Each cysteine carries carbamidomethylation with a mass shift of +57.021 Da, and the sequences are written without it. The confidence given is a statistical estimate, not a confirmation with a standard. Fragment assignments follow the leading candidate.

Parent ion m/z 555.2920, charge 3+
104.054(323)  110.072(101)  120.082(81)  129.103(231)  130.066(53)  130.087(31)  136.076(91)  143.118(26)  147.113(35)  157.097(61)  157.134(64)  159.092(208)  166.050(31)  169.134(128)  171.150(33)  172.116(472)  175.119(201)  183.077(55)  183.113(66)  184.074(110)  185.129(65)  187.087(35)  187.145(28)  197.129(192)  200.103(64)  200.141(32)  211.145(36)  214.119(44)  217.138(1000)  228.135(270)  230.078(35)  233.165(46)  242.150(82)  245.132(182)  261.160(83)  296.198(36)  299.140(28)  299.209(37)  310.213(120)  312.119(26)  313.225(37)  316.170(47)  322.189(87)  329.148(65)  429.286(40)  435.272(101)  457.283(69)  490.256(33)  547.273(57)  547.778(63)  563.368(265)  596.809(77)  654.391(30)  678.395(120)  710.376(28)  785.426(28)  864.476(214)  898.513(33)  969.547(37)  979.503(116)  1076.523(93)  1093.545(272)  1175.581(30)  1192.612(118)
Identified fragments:
104.054 → M immonium
120.082 → F immonium
129.103 → internal GV-CO
157.097 → internal GV
157.134 → internal LA-CO
159.092 → W immonium
175.119 → y(1)
185.129 → internal LA
214.119 → internal VN
217.138 → a(2)
228.135 → internal AGV
230.078 → internal ND
233.165 → internal LF-CO
242.150 → internal LAG
245.132 → b(2)
261.160 → internal LF
316.170 → b(3)
322.189 → y(2)
329.148 → internal VND
435.272 → y(3)
490.256 → y(7) 2+
547.273 → y(8) 2+
547.778 → y(8) 2+ M+1
563.368 → y(4)
596.809 → y(9) 2+
678.395 → y(5)
710.376 → y(12) 2+
864.476 → y(6)
979.503 → y(7)
1076.523 → y(8)-NH3
1093.545 → y(8)
1175.581 → y(9)-NH3
1192.612 → y(9)
Leading candidate: MLAGVVNDWDKLFR (confidence 99%)
Modifications: none | Formula: C76H118N20O20S | Error: -0.6 ppm | Matched intensity: 69% | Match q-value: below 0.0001 | From protein: S-adenosyl-L-methionine-dependent methyltransferase (NCU04904, Q7RZZ3) | Precursor neutral mass: 1662.854 Da | Stretches of unproven order: M1-L2, G4-V5

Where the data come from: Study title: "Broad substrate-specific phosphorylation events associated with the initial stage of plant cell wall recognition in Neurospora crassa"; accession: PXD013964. The sample was taken from Neurospora crassa. Sample details: strain: FGSC 2489; genotype: wild type; medium: Vogel's salts, pre-grown on 2% sucrose; treatment: D-xylose; dose: 2 mM; time: 2 minute. The enzyme used for digestion was trypsin. The peptides were measured on Q Exactive.